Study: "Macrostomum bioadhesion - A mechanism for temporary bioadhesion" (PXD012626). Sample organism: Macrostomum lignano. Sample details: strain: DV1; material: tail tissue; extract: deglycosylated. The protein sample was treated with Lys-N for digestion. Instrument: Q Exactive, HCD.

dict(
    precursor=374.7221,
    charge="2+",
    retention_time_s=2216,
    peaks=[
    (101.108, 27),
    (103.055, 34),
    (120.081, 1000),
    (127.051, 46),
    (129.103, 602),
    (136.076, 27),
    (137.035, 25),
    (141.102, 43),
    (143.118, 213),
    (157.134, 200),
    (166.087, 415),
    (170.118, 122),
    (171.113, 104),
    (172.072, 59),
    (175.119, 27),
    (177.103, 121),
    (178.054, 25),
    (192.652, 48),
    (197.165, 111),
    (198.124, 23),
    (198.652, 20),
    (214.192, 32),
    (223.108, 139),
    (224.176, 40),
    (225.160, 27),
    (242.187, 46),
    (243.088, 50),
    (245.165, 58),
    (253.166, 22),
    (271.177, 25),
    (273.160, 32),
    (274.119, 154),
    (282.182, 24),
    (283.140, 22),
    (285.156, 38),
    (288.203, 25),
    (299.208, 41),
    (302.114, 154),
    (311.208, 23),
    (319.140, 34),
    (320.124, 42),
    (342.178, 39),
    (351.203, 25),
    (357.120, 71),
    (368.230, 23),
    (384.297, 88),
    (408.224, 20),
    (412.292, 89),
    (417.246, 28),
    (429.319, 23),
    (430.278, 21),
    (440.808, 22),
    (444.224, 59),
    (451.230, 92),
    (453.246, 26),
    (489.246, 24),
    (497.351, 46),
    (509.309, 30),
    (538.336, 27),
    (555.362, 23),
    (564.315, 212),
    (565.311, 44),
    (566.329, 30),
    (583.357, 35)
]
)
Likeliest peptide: KIGINGF
Confidence: almost certain, 99%
Modified residues: none | Precursor error: +2.3 ppm | Backbone bonds with an ion: 5 of 6 | Specificity: one end was not made by the enzyme | Residues the ladder does not order: K1-I2
Annotated peaks:
166.087 y1
223.108 y2
242.187 b2
299.208 b3
412.292 b4
583.357 b6
319.140 y3-H2O
320.124 y3-NH3
224.176 b2-H2O
225.160 b2-NH3
282.182 b3-NH3
509.309 b5-NH3
566.329 b6-NH3
101.108 a1
214.192 a2
384.297 a4
555.362 a6
285.156 internal GIN
342.178 internal GING
120.081 immonium F